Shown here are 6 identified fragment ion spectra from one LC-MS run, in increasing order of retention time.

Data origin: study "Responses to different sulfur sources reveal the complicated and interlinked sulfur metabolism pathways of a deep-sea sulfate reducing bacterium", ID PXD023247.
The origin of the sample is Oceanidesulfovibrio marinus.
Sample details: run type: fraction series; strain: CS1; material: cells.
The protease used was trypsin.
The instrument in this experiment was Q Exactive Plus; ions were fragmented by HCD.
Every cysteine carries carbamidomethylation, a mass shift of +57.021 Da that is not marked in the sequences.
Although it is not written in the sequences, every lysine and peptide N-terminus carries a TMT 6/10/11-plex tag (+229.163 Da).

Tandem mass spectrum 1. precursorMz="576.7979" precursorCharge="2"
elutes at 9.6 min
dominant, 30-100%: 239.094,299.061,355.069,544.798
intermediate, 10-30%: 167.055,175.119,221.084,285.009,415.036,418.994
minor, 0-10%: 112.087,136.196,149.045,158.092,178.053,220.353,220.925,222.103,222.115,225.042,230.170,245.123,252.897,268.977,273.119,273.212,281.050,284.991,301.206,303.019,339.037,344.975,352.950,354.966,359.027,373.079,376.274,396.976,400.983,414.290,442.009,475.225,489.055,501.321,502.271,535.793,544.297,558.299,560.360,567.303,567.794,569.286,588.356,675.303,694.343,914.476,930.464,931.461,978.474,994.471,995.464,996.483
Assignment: ALSSM(ox)QDR [probable, 90%]
Fragment assignments:
mz,ion
112.087,Imm-R-NH3
158.092,y1-NH3+
175.119,y1+
230.170,tag ion
273.119,y2-NH3+
273.212,a1+
301.206,b1+
414.290,b2+
501.321,b3+
544.798,precursor-CH4SO++
560.360,a4+
567.794,precursor-H2O++
588.356,b4+
675.303,y6-CH4SO+
914.476,b7-CH4SO+
978.474,b7+

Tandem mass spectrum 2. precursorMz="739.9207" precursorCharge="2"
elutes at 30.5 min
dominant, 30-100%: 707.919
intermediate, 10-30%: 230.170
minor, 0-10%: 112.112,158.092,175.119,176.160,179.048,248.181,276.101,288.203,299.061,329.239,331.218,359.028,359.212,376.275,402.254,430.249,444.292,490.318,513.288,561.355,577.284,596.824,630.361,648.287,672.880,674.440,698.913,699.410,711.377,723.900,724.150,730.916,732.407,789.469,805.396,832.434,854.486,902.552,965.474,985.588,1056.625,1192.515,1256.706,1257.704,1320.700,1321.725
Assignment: EAM(ox)LDLANK [secure, 99%]
Fragment assignments:
mz,ion
230.170,tag ion
331.218,a1+
359.212,b1+
376.275,y1+
402.254,a2+
430.249,b2+
490.318,y2+
513.288,b3-CH4SO+
561.355,y3+
577.284,b3+
674.440,y4+
707.919,precursor-CH4SO++
730.916,precursor-H2O++
789.469,y5+
805.396,b5+
854.486,b6-CH4SO+
902.552,y6+
985.588,y7-CH4SO+
1056.625,y8-CH4SO+

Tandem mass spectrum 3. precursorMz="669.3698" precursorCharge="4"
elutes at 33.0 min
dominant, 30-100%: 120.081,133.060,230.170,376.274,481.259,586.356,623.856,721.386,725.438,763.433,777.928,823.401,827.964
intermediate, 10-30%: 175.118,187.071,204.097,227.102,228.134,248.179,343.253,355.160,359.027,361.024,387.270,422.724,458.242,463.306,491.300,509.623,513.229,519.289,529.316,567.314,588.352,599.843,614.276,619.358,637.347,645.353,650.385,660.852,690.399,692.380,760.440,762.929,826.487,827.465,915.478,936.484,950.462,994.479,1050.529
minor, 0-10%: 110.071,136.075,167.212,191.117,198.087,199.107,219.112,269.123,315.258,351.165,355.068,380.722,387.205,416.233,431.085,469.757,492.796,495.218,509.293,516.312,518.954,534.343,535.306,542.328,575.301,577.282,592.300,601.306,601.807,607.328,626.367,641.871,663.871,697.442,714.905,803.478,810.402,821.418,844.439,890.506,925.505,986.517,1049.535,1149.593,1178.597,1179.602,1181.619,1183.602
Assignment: YVDSEINVPEQPEKPDK [secure, 99%]
Fragment assignments:
mz,ion
136.075,Imm-Y
230.170,tag ion
355.160,int(PEQ)
376.274,y1+
491.300,y2+
509.293,y9+++
529.316,y5-NH3++
586.356,y6++
588.352,y3+
607.328,b3+
641.871,y7-NH3++
650.385,y7++
714.905,y8++
763.433,y9++
823.401,b5+
936.484,b6+
1050.529,b7+
1149.593,b8+

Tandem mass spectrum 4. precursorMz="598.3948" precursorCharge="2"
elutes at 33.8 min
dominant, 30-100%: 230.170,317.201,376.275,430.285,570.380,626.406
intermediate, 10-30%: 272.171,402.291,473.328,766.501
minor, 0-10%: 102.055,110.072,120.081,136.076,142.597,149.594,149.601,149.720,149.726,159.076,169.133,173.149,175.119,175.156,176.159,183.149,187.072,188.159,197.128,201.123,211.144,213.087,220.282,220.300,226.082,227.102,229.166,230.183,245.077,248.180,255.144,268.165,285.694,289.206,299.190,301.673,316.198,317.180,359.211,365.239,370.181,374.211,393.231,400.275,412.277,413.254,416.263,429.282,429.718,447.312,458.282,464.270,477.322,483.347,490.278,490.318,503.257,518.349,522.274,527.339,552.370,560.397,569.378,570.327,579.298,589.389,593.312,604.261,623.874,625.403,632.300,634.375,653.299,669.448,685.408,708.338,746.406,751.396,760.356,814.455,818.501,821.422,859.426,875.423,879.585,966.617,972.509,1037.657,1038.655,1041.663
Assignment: SLPVPPK [secure, 99%]
Fragment assignments:
mz,ion
169.133,int(PV-CO)
183.149,int(LP-CO)
197.128,int(PV)
211.144,int(LP)
230.170,tag ion
289.206,a1+
317.201,b1+
376.275,y1+
402.291,a2+
412.277,b2-H2O+
430.285,b2+
473.328,y2+
527.339,b3+
552.370,y3-H2O+
570.380,y3+
589.389,precursor-H2O++
626.406,b4+
669.448,y4+
766.501,y5+
879.585,y6+

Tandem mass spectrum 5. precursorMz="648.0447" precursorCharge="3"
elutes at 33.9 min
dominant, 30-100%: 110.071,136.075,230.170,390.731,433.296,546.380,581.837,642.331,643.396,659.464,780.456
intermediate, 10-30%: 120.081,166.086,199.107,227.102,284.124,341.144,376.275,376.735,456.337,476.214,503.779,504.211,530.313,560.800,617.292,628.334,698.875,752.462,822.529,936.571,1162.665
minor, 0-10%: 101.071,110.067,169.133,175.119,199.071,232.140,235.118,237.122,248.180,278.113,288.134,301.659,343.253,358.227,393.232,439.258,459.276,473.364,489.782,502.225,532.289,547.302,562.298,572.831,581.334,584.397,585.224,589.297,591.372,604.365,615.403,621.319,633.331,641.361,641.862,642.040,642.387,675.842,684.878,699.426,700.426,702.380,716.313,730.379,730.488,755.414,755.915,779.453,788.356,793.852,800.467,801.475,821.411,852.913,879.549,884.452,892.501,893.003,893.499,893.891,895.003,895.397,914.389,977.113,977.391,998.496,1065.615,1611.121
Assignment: QTALHPEGGYLLGK [secure, 99%]
Fragment assignments:
mz,ion
101.071,Imm-Q
110.071,Imm-H
136.075,Imm-Y
199.107,int(PE-CO)
227.102,int(PE)
230.170,tag ion
235.118,int(HP)
278.113,int(GGY)
284.124,int(PEG)
341.144,int(PEGG)
358.227,b1+
376.275,y1+
390.731,b5++
433.296,y2+
439.258,b6++
459.276,b2+
503.779,b7++
504.211,int(PEGGY)
530.313,b3+
532.289,b8++
546.380,y3+
560.800,b9++
572.831,y9-H2O++
581.837,y9++
615.403,a4+
617.292,int(PEGGYL)
633.331,b10-H2O++
641.361,y10-H2O++
641.862,y10-H2O++ isotope
642.040,precursor-H2O+++
642.331,b10++
643.396,b4+
659.464,y4+
698.875,b11++
752.462,a5+
755.414,b12++
755.915,b12++ isotope
780.456,b5+
822.529,y5+
879.549,y6+
936.571,y7+
1065.615,y8+
1162.665,y9+

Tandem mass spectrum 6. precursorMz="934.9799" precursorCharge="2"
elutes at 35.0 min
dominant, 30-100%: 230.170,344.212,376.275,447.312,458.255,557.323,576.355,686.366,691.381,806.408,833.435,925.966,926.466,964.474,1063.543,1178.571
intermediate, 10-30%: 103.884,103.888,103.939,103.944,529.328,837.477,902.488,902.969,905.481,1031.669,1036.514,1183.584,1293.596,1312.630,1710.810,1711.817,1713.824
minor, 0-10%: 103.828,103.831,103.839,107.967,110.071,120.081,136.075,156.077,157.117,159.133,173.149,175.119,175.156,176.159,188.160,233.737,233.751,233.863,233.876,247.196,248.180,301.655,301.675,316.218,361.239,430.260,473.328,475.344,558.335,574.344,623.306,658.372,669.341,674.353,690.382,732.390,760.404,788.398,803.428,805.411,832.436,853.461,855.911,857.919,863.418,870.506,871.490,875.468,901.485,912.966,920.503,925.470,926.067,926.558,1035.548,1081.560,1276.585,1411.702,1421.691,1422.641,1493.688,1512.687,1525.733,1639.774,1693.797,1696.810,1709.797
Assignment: NNVEFMVDDEAK [secure, 99%]
Fragment assignments:
mz,ion
120.081,Imm-F
230.170,tag ion
316.218,a1+
344.212,b1+
376.275,y1+
430.260,a2+
447.312,y2+
458.255,b2+
529.328,a3+
557.323,b3+
576.355,y3+
658.372,a4+
669.341,b4-NH3+
674.353,y4-NH3+
686.366,b4+
691.381,y4+
788.398,y5-H2O+
806.408,y5+
833.435,b5+
905.481,y6+
925.966,precursor-H2O++
926.466,precursor-NH3++
964.474,b6+
1035.548,a7+
1036.514,y7+
1063.543,b7+
1178.571,b8+
1183.584,y8+
1293.596,b9+
1312.630,y9+
1411.702,y10+
1422.641,b10+
1493.688,b11+
1525.733,y11+